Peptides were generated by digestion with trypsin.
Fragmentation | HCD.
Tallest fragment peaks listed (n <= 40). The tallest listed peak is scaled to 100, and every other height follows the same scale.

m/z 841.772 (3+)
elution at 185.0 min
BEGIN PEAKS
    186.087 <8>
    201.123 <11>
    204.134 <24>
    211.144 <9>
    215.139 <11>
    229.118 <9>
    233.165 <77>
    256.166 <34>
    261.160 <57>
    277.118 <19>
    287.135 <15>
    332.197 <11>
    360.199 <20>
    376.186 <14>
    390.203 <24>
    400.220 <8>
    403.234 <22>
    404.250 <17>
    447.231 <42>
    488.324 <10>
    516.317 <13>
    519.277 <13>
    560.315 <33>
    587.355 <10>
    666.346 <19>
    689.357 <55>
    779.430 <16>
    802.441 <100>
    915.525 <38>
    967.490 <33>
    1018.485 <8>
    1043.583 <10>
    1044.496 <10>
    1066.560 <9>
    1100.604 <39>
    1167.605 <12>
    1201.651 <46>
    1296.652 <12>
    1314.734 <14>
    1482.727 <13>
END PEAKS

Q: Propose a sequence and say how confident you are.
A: AALFLASDDASFITGQILEISGGAR (very high, 99%)

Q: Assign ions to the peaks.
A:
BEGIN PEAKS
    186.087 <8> int GQ
    201.123 <11> int IS
    204.134 <24> ?
    211.144 <9> ?
    215.139 <11> int IT
    229.118 <9> ?
    233.165 <77> ?
    256.166 <34> b3
    261.160 <57> ?
    277.118 <19> ?
    287.135 <15> int TGQ
    332.197 <11> int ALF
    360.199 <20> y4
    376.186 <14> ?
    390.203 <24> ?
    400.220 <8> int ITGQ
    403.234 <22> b4
    404.250 <17> ?
    447.231 <42> y5
    488.324 <10> a5
    516.317 <13> b5
    519.277 <13> ?
    560.315 <33> y6
    587.355 <10> b6
    666.346 <19> ?
    689.357 <55> y7
    779.430 <16> ?
    802.441 <100> y8
    915.525 <38> y9
    967.490 <33> ?
    1018.485 <8> ?
    1043.583 <10> y10
    1044.496 <10> b11-H2O
    1066.560 <9> ?
    1100.604 <39> y11
    1167.605 <12> ?
    1201.651 <46> y12
    1296.652 <12> ?
    1314.734 <14> y13
    1482.727 <13> ?
END PEAKS
Further peaks fit a co-eluting peptide: IFEVMVEGHWETVGMLFDSLGK/3 at m/z 842.08, with y2 (204.134) | b2 (261.160) | b3 (390.203) | y4 (404.250) | y5 (519.277) | y6 (666.346) | y7 (779.430) | y9 (967.490) | y10 (1066.560) | y11 (1167.605) | y12 (1296.652) | y13 (1482.727)